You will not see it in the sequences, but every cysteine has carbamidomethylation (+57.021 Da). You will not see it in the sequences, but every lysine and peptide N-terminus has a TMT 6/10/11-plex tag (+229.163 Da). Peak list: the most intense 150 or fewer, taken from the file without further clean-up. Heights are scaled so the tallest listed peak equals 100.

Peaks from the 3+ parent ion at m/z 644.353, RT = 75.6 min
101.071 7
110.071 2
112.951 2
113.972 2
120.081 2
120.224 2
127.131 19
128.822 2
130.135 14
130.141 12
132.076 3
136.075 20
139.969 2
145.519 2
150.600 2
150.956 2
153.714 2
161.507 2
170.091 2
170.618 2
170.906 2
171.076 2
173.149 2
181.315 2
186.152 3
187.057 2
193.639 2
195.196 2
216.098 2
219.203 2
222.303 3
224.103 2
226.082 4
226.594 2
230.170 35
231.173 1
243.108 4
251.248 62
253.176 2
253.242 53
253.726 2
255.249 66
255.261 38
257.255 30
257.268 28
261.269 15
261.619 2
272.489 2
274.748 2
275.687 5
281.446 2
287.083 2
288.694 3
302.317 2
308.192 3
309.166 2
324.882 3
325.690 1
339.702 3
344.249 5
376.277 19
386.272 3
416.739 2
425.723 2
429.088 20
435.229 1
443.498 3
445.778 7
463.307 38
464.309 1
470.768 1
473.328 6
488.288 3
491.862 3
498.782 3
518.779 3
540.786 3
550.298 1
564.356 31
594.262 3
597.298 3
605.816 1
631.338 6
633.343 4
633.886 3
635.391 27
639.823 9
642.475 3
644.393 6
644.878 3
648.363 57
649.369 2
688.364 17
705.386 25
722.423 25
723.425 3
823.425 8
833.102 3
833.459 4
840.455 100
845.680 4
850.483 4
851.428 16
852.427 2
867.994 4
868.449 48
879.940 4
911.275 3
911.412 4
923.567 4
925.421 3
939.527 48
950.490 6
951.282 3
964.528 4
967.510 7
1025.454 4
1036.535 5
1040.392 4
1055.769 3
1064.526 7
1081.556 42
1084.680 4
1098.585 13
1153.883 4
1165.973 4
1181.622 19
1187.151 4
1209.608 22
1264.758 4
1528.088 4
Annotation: 376.277 -> y1 +K, 463.307 -> y2 +S, 564.356 -> y3 +T, 635.391 -> y4 +A, 722.423 -> y5 +S, 850.483 -> y6 +Q, 964.528 -> y7 +N, 386.272 -> b1 +R, 193.639 -> b1^2, 648.363 -> b3 +FD, 705.386 -> b4 +G, 868.449 -> b5 +Y, 967.510 -> b6 +V, 1081.556 -> b7 +N, 1209.608 -> b8 +Q, 833.459 -> y6-17, 416.739 -> y6-18^2, 633.343 -> y10-18^2, 631.338 -> b3-17, 688.364 -> b4-17, 851.428 -> b5-17, 425.723 -> b5-18^2, 950.490 -> b6-17, 1064.526 -> b7-17, 639.823 -> b9-18^2, 840.455 -> a5, 939.527 -> a6, 1181.622 -> a8, 101.071 -> imm(Q), 120.081 -> imm(F), 136.075 -> imm(Y), 230.170 -> tag ion, 127.131 -> tag reporter, 130.135 -> tag reporter, 130.141 -> tag reporter, 231.173 -> tag ion+i, 464.309 -> y2+i, 649.369 -> b3+i, 723.425 -> y5+i, 852.427 -> b5-17+i
Rank 1: RFDGYVNQSATSK
Match probability: 99%
Modified residues: only the fixed ones | Molecular formula: C79[13C]8H137N21[15N]2O26 | Calculated mass: 1930.0314 Da | Intensity explained: 56% | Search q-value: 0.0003 | Observed mass: 1930.037 Da

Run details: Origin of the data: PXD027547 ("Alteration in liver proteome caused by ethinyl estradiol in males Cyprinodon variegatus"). Organism: Cyprinodon variegatus. Experimental condition: run type: fraction series; material: liver; sex: male; TMT mix: 5 ethinyl estradiol 100 ng/L pools and 5 solvent control (DMSO) pools; time: 7 days exposure. Protease for the digest: trypsin. The spectra were recorded on LTQ Orbitrap Elite.